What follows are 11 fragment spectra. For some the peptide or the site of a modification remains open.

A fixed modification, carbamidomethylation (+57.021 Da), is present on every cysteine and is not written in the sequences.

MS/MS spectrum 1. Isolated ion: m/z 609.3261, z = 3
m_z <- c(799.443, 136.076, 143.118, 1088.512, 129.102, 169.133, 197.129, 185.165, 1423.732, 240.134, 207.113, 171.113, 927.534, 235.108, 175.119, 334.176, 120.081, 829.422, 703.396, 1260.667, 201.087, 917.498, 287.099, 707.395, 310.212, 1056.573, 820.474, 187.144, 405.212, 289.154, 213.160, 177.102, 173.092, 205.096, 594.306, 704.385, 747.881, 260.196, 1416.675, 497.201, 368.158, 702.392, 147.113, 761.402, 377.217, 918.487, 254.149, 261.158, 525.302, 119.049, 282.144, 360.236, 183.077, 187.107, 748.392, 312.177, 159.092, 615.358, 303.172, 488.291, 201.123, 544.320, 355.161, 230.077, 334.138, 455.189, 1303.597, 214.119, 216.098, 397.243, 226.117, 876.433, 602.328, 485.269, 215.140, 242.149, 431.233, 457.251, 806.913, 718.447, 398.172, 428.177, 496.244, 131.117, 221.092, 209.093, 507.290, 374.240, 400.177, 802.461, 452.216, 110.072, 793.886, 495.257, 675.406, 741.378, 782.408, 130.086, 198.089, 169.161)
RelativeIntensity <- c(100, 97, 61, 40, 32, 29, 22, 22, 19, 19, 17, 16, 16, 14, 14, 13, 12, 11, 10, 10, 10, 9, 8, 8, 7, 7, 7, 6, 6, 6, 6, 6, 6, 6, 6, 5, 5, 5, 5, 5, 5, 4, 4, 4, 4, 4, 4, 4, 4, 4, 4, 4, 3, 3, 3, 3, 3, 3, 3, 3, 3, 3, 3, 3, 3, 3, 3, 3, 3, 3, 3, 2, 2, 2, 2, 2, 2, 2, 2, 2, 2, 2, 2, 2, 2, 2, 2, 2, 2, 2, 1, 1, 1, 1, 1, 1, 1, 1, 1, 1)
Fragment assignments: y1 +R at 175.119, y3 +GK at 360.236, y4 +Q at 488.291, y6 +SW at 761.402, y7 +D at 876.433, y9 +PD at 1088.512, y11 +SQ at 1303.597, y12 +L at 1416.675, y14(2+) +PV at 806.913, b2 +IV at 213.160, b3 +P at 310.212, a2 at 185.165, imm. W at 159.092
Best hit: IVPVLSQPDDSWQGKR with an M+1 precursor (0.90)
Modified residues: none
Matched intensity: 13%
Bond coverage: 10 of 15
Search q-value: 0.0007
Protein's organism: Brachypodium distachyon
Stretches of unproven order: I1-V2, S6-Q7, P8-D9, S11-W12, G14-K15

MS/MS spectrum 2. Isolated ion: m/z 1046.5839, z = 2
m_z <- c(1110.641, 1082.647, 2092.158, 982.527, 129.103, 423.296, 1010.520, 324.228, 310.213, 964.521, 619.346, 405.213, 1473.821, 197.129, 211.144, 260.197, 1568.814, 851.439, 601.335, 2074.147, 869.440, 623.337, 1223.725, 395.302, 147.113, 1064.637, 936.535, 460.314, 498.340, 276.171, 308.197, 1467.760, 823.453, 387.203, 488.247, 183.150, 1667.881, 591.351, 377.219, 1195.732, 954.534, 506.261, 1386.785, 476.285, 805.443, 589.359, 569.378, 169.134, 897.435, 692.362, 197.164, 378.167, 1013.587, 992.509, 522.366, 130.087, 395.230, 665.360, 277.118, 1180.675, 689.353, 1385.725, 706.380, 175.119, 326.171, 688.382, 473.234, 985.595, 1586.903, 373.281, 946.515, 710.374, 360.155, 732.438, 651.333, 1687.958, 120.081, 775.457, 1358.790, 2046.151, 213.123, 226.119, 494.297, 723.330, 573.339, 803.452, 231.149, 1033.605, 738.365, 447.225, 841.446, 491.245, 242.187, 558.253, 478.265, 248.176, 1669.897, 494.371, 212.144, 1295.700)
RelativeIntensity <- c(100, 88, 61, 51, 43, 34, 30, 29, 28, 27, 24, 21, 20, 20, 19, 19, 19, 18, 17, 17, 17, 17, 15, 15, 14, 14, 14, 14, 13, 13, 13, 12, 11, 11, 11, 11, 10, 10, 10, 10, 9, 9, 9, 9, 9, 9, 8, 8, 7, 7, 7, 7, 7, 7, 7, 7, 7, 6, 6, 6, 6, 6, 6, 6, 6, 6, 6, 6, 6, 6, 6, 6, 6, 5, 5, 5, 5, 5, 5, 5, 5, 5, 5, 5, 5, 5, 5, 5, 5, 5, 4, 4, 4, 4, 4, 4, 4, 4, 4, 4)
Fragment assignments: y1 +K at 147.113, y2 +L at 260.197, y3 +L at 373.281, y4 +S at 460.314, y5 +E at 589.359, y7 +S(fo)V at 803.452, y9 +PL at 1013.587, y10 +P at 1110.641, y11 +L at 1223.725, y12 +Y at 1386.785, y13 +S at 1473.821, y14 +L at 1586.903, y15 +T at 1687.958, b2 +KF at 276.171, b3 +E at 405.213, b4 +T at 506.261, b5 +L at 619.346, b6 +S at 706.380, b7 +Y at 869.440, b8 +L at 982.527, y1-18 at 129.103, y1-17 at 130.087, y2-18 at 242.187, b3-18 at 387.203, b4-18 at 488.247, b5-18 at 601.335, b6-17 at 689.353, b8-18 at 964.521, a2 at 248.176, a3 at 377.219, a4 at 478.265, a5 at 591.351, a7 at 841.446, a8 at 954.534, precursor at 2092.158, LPP internal at 308.197, PLS(fo) internal at 326.171, FET-18 internal at 360.155, FET internal at 378.167, PPLS(fo)VE internal at 651.333, imm. F at 120.081
Best hit: KFETLSYLPPLS(fo)VESLLK (0.75); else something unlisted (0.25)

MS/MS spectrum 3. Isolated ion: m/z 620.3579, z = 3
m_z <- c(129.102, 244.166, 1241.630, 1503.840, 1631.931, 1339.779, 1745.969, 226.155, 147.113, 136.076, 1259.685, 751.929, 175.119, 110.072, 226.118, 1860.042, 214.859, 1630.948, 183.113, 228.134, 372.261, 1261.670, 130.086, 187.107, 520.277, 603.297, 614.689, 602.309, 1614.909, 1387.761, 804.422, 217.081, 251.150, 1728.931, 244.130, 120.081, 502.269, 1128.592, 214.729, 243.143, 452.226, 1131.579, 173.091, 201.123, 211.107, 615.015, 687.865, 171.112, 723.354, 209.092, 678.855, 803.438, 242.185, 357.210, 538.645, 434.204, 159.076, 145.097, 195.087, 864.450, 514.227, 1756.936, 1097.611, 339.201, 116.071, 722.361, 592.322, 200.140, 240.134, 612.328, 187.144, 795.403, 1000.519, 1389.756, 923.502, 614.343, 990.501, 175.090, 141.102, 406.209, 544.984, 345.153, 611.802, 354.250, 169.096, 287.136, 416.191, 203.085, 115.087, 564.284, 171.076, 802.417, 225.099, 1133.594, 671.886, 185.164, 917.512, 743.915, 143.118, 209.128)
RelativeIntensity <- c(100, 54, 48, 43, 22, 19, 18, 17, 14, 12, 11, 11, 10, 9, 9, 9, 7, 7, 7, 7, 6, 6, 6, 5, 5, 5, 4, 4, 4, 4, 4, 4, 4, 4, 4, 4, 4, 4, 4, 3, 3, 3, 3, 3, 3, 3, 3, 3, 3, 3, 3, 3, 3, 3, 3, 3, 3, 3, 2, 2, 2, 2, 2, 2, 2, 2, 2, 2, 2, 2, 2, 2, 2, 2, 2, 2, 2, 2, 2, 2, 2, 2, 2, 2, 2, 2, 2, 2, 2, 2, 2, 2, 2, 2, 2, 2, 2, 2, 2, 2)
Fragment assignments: y1 +K at 147.113, y2 +P at 244.166, y3 +K at 372.261, y7 at 803.438, y12 at 1339.779, y13(2+) +Y at 751.929, y14 +K at 1630.948, y15 +N(deam) at 1745.969, b3 +LN(deam)K at 357.210, b4 +Y at 520.277, b12(2+) at 687.865, y1-18 at 129.102, y1-17 at 130.086, y2-18 at 226.155, y3-18 at 354.250, y15-17 at 1728.931, b2-18 at 211.107, b3-18 at 339.201, b4-18 at 502.269, b12-18(2+) at 678.855, a2 at 201.123, precursor-17(3+) at 614.689, imm. Y at 136.076
Best hit: LN(deam)KYGRPLLGCTIKPK (0.65); else something unlisted (0.35)

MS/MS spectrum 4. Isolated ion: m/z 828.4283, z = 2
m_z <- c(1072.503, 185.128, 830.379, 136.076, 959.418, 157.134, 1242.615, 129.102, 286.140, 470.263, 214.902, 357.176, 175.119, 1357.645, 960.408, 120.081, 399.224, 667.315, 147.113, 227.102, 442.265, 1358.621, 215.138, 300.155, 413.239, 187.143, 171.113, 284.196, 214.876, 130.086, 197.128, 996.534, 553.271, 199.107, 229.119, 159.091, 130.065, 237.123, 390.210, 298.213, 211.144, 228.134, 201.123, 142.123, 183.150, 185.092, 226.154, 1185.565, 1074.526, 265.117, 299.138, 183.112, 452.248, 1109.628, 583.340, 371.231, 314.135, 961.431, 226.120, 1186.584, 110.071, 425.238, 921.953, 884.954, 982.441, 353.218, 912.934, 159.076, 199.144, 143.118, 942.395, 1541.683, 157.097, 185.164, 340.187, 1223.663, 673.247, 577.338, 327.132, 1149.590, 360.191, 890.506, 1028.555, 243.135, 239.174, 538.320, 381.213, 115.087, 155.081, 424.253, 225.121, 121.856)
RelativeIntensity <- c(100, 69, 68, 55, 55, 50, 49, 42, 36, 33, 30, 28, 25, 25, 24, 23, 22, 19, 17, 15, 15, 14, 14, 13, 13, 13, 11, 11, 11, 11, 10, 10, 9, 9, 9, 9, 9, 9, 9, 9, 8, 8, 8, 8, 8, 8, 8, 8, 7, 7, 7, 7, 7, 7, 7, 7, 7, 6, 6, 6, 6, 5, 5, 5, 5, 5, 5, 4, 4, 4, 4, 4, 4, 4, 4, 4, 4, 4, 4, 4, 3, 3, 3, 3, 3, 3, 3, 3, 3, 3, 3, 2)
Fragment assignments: y1 +R at 175.119, y3 +NT at 390.210, y4 +Y at 553.271, y5 +N at 667.315, y6 +Y at 830.379, y7 +E at 959.418, y8 +L at 1072.503, y10 +GL at 1242.615, y11 +D at 1357.645, b2 +IA at 185.128, b3 +L at 298.213, b4 +D at 413.239, b5 +G at 470.263, b6 +L at 583.340, y7-17 at 942.395, b5-18 at 452.248, a2 at 157.134, a5 at 442.265, GL-28 internal at 143.118, GL internal at 171.113, LD-28 internal at 201.123, LE-28 internal at 215.138, LE-18 internal at 225.121, LD internal at 229.119, LE internal at 243.135, GLL internal at 284.196, LDG internal at 286.140, ALD internal at 300.155, ALDG internal at 357.176, LDGL internal at 399.224, imm. Y at 136.076
Best hit: IALDGLLEYNYNTR with an M+1 precursor (0.99)
Modified residues: none
Matched intensity: 62%
Bond coverage: 11 of 13
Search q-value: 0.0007
Protein's organism: Brachypodium distachyon
Stretches of unproven order: I1-A2, N12-T13

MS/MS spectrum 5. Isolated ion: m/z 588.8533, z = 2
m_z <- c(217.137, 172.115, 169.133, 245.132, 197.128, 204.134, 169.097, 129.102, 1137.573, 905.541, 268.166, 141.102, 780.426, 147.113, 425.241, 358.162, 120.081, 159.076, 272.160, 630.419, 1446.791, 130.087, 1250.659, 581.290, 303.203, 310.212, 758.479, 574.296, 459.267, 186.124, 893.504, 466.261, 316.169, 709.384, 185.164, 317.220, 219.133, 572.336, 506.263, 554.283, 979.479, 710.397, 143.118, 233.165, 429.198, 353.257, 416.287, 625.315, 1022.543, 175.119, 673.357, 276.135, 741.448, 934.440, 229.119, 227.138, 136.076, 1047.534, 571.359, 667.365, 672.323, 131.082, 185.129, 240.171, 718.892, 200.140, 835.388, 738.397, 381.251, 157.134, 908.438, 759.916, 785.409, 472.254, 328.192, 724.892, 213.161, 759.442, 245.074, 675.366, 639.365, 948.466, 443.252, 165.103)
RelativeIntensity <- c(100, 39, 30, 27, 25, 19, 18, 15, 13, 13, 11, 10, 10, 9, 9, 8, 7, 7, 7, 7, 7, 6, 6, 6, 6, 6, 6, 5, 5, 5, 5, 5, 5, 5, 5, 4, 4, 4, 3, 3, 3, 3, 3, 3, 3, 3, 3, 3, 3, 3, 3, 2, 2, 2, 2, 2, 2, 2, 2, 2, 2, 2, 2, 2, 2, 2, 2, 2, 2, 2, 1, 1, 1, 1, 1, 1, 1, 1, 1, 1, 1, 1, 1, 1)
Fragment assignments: y1 +K at 147.113, y3 +GL at 317.220, y4 +V at 416.287, y6 +TI at 630.419, y7 +Q at 758.479, y8 +F at 905.541, b2 +TG at 159.076, b3 +L at 272.160, y1-18 at 129.102, y1-17 at 130.087, y7-17 at 741.448, a2 at 131.082, imm. F at 120.081
Best hit: TGLFQTIVGLK (0.85); else something unlisted (0.15)
Modified residues: none
Matched intensity: 16%
Bond coverage: 7 of 10
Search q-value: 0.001
Protein's organism: Brachypodium distachyon
Cleavage: one end was not made by the enzyme
Stretches of unproven order: T1-G2, T6-I7, G9-L10

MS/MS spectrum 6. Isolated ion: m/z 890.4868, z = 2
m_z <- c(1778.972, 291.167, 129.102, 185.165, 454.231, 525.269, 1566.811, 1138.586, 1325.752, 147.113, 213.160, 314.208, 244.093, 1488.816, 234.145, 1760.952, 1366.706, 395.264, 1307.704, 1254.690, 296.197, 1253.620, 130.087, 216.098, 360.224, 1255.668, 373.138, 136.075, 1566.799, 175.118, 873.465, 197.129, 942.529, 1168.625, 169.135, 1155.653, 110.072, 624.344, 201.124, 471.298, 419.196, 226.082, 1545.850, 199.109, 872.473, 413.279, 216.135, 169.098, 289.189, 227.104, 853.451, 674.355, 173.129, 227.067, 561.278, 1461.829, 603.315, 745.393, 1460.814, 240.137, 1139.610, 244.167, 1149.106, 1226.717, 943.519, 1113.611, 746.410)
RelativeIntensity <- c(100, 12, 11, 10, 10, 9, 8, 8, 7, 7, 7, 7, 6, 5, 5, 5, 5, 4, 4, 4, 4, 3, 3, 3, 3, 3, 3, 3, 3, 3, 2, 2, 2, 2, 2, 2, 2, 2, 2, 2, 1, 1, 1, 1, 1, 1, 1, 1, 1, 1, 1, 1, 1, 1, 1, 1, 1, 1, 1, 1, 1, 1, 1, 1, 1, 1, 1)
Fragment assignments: y1 +K at 147.113, y2 +S at 234.145, y3 +G at 291.167, y4 +Y at 454.231, y5 +A at 525.269, y6 +V at 624.344, y8 +TQ at 853.451, y10 +ER at 1138.586, y11 +D at 1253.620, y12 +L at 1366.706, y14 +TV at 1566.811, b2 +VI at 213.160, b3 +T at 314.208, b4 +V at 413.279, b10 at 1155.653, b11 +V at 1254.690, b12 +A at 1325.752, b13 +Y at 1488.816, b14 +G at 1545.850, y1-18 at 129.102, y1-17 at 130.087, y2-18 at 216.135, y10-17(2+) at 561.278, b3-18 at 296.197, b4-18 at 395.264, a2 at 185.165, a11 at 1226.717, a13 at 1460.814, precursor at 1778.972, TV-28 internal at 173.129, TV internal at 201.124, imm. Y at 136.075, a13 M+1 at 1461.829
Best hit: VITVLDERTQVAYGSK with an M+1 precursor (0.99)
Modified residues: none
Matched intensity: 78%
Bond coverage: 12 of 15
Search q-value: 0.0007
Protein's organism: Brachypodium distachyon
Stretches of unproven order: V1-I2, E7-R8, T9-Q10

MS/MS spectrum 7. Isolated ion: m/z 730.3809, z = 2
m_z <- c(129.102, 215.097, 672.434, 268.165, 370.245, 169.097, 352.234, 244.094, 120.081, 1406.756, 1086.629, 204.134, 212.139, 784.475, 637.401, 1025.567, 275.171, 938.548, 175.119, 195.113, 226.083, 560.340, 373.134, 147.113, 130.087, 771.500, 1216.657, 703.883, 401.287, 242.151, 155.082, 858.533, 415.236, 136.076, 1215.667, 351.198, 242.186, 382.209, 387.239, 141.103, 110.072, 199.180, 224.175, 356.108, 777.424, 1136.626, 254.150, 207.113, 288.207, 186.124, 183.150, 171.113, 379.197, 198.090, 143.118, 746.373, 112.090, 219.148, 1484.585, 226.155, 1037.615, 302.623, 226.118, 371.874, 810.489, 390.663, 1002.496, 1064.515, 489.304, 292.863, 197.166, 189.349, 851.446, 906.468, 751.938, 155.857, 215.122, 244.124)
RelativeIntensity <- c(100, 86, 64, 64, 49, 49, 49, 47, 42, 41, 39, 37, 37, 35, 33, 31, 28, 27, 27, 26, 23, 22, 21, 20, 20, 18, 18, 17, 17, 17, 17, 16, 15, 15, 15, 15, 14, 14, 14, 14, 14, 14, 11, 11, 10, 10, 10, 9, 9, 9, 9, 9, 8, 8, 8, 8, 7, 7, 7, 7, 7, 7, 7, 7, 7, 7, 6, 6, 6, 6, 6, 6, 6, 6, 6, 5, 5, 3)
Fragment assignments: y1 +R at 175.119, y2 +L at 288.207, y3 +L at 401.287, y6 +ATV at 672.434, y7 +V at 771.500, y8 +S at 858.533, y11 +GGN at 1086.629, y12 +E at 1215.667, b2 +NE at 244.094, b3 +E at 373.134, b2-18 at 226.083, b3-17 at 356.108
Best hit: NEEGGNSVATVLLR with an M+1 precursor (0.99)
Modified residues: none
Matched intensity: 20%
Bond coverage: 8 of 13
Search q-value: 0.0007
Protein's organism: Brachypodium distachyon
Stretches of unproven order: N1-E2, G4-N6, A9-V11

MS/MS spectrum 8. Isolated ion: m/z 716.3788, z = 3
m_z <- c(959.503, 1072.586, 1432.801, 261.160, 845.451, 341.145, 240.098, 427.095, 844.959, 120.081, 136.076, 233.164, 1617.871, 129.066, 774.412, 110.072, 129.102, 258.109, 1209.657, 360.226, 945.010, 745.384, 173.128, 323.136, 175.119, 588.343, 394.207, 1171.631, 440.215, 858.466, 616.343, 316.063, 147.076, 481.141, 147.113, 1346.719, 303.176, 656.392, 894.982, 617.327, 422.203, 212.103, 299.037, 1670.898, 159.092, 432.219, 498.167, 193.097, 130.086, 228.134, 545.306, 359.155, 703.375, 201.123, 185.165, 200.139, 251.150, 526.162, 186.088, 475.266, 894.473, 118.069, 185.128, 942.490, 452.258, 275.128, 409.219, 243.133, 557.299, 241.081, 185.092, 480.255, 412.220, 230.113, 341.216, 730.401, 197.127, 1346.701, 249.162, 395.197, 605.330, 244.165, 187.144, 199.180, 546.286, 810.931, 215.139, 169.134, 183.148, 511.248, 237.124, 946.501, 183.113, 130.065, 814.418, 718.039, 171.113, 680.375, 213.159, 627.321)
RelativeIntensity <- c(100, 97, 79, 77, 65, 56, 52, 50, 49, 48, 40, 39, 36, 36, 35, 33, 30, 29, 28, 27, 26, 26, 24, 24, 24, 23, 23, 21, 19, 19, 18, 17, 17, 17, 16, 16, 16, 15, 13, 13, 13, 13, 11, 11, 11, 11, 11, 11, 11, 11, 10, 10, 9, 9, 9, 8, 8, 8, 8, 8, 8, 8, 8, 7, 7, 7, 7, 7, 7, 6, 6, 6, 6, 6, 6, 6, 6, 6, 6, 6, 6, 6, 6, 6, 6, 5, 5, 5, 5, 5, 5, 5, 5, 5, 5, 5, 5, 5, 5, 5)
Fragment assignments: y1 +R at 175.119, y3 +AG at 303.176, y4 +E at 432.219, y5 +I at 545.306, y6 +A at 616.343, y7 +E at 745.384, y8 +L at 858.466, y9 +T at 959.503, y9(2+) at 480.255, y10 +L at 1072.586, y11 +H at 1209.657, y11(2+) at 605.330, y12 +H at 1346.719, y13(2+) +L at 730.401, y15 +GT at 1617.871, y16(2+) +A at 844.959, y18(2+) +TV at 945.010, b2 +EQ at 258.109, b3 +T at 359.155, y9-17 at 942.490, y16-18 at 1670.898, b2-18 at 240.098, b2-17 at 241.081, b3-18 at 341.145, b4-18 at 440.215, b5-18 at 511.248, a2 at 230.113, VAG internal at 228.134, GTLH internal at 409.219, imm. H at 110.072
Best hit: EQTVAGTLHHLTLEAIEAGR with an M+1 precursor (0.99)
Modified residues: none
Matched intensity: 41%
Bond coverage: 16 of 19
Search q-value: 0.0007
Protein's organism: Brachypodium distachyon
Stretches of unproven order: E1-Q2, G6-T7, A18-G19

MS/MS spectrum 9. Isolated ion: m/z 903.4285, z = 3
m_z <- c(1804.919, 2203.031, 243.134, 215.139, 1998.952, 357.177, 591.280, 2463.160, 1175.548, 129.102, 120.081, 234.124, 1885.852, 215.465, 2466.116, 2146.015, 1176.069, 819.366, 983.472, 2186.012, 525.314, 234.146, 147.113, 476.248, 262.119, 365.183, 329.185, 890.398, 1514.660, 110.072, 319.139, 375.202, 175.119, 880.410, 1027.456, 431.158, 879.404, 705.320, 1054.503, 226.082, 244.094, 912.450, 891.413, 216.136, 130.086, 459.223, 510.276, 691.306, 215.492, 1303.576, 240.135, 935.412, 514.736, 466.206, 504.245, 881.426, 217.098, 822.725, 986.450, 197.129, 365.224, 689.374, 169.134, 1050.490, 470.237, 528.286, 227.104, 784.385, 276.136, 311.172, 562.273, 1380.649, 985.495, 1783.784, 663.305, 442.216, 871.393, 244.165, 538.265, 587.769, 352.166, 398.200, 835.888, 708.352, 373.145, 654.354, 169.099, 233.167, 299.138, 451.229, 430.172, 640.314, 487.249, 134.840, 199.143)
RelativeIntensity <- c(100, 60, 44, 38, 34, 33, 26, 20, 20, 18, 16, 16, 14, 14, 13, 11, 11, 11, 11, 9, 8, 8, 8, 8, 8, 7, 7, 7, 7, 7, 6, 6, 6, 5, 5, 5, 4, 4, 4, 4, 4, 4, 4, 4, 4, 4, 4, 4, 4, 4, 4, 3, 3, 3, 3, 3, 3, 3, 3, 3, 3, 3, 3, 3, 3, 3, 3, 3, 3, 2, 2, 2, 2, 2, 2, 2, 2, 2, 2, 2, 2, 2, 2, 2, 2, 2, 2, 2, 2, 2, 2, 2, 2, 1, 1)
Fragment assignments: y1 +K at 147.113, y2 +S at 234.146, y3 +M at 365.183, y5 +PE at 591.280, y6 +N at 705.320, y7 +N at 819.366, y8 +A at 890.398, y9 +H at 1027.456, y10(2+) +F at 587.769, y11 +E at 1303.576, y14 +PGG at 1514.660, y15(2+) +R at 835.888, y16(2+) +S at 879.404, y17 +Q at 1885.852, y18 +I at 1998.952, y19 +F at 2146.015, y20 +G at 2203.031, y21(2+) +F at 1175.548, b2 +LE at 243.134, b3 +N at 357.177, b4 +F at 504.245, y1-18 at 129.102, y1-17 at 130.086, y2-18 at 216.136, y20-17 at 2186.012, b6-17 at 691.306, a2 at 215.139, a3 at 329.185, a4 at 476.248, EN-18 internal at 226.082, PE internal at 227.104, NF-28 internal at 234.124, EN internal at 244.094, NF internal at 262.119, NFG internal at 319.139, FGF internal at 352.166, NFGF internal at 466.206, imm. H at 110.072, imm. F at 120.081
Best hit: LENFGFIQSRPGGEFHANNPEMSK with an M+2 precursor (0.99)
Modified residues: none
Matched intensity: 60%
Bond coverage: 19 of 23
Protein's organism: Brachypodium distachyon
Stretches of unproven order: L1-E2, P11-G13, P20-E21

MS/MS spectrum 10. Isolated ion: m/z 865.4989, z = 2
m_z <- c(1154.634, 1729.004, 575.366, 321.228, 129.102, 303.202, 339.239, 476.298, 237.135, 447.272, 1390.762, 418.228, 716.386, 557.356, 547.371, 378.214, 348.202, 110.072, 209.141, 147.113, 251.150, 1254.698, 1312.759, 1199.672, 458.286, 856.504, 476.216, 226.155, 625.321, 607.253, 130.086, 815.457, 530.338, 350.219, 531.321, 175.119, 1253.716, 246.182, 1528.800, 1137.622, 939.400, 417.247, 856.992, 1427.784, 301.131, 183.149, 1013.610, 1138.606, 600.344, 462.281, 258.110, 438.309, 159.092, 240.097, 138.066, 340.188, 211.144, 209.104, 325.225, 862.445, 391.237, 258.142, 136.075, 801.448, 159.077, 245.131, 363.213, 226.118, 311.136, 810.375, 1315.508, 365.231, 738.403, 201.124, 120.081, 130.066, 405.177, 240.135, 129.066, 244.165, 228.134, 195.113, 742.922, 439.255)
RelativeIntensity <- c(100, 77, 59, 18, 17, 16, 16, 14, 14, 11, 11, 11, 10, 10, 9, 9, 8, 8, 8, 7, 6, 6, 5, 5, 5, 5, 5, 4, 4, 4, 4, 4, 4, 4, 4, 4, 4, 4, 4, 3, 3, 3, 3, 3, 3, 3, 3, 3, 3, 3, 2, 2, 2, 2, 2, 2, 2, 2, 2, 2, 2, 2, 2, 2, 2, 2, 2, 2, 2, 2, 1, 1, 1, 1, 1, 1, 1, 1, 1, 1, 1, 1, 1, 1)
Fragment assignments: y1 +K at 147.113, y2 +V at 246.182, y3 +G at 303.202, y4 +N at 417.247, y5 +I at 530.338, y7 +GE at 716.386, y8 +V at 815.457, y11 +PIE at 1154.634, y12 +V at 1253.716, y13 +H at 1390.762, b2 +KP at 226.155, b3 +I at 339.239, b4 +H at 476.298, b5 +V at 575.366, b9 at 1013.610, b11 +GE at 1199.672, b11(2+) at 600.344, b12 +I at 1312.759, y1-18 at 129.102, y1-17 at 130.086, y11-17 at 1137.622, b3-18 at 321.228, b4-18 at 458.286, b5-18 at 557.356, a5 at 547.371, precursor-17(2+) at 856.504, precursor at 1729.004, PI-28 internal at 183.149, HV-28 internal at 209.141, PI internal at 211.144, IN internal at 228.134, HV internal at 237.135, IH internal at 251.150, PIE internal at 340.188, PIH internal at 348.202, IHV internal at 350.219, VPIE internal at 439.255, PIHV internal at 447.272, PIEVGE internal at 625.321, imm. H at 110.072
Best hit: KPIHVPIEVGEINGVK with an M+1 precursor (0.85); else KPIHVPIEVGEIN(deam)GVK (0.05)
The 1 Da shift has two readings: isotope or deamidation.
Modified residues: none
Matched intensity: 81%
Bond coverage: 11 of 15
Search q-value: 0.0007
Protein's organism: Brachypodium distachyon
Stretches of unproven order: K1-P2, P6-E8, G10-E11

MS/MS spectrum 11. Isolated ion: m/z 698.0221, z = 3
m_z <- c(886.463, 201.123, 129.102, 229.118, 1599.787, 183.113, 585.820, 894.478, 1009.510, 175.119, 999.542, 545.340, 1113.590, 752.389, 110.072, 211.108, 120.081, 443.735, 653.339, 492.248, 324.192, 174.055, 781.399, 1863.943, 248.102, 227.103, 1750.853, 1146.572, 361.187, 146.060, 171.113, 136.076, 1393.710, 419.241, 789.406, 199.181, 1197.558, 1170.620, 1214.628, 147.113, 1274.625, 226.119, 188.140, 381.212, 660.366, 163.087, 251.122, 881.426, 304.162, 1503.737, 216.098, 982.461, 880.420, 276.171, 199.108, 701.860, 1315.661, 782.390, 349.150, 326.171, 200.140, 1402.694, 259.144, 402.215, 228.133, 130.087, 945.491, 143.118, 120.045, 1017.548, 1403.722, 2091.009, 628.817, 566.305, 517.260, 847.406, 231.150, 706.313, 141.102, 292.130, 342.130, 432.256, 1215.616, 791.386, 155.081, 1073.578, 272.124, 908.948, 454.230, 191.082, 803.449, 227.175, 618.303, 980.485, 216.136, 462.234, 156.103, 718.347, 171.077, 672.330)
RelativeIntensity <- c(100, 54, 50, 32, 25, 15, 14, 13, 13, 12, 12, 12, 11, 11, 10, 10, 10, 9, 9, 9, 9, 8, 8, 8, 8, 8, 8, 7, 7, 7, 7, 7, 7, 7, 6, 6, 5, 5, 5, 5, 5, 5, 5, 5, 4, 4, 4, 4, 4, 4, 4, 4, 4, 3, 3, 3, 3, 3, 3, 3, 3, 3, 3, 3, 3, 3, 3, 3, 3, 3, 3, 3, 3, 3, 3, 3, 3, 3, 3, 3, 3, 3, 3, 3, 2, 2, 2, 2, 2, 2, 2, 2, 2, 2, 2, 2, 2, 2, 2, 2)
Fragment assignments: y1 +R at 175.119, y3 +PF at 419.241, y4 +F at 566.305, y5 +S at 653.339, y6 +Q at 781.399, y7 +I at 894.478, y8 +D at 1009.510, y9 +H at 1146.572, y10 +Q at 1274.625, y13 +PEV at 1599.787, b2 +KF at 276.171, b4 +TD at 492.248, b6 +PE at 718.347, b10 at 1197.558, y3-17 at 402.215, y10-18(2+) at 628.817, y13-18(2+) at 791.386, b2-17 at 259.144, PEV internal at 326.171, DPE internal at 342.130, PEVQ internal at 454.230, PEVQHD internal at 706.313, imm. H at 110.072, imm. F at 120.081
Best hit: KFTDPEVQHDIQSFPFR with an M+1 precursor (0.90)
Modified residues: none
Matched intensity: 22%
Bond coverage: 12 of 16
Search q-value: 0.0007
Protein's organism: Brachypodium distachyon
Stretches of unproven order: K1-F2, T3-D4, P5-E6, P15-F16

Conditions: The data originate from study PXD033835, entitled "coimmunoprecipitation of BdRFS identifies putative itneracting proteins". The sample comes from Brachypodium distachyon. Digestion: trypsin. Data were collected on Q Exactive HF. Fragment m/z values are singly charged equivalents where a charge could be assigned, and as recorded otherwise.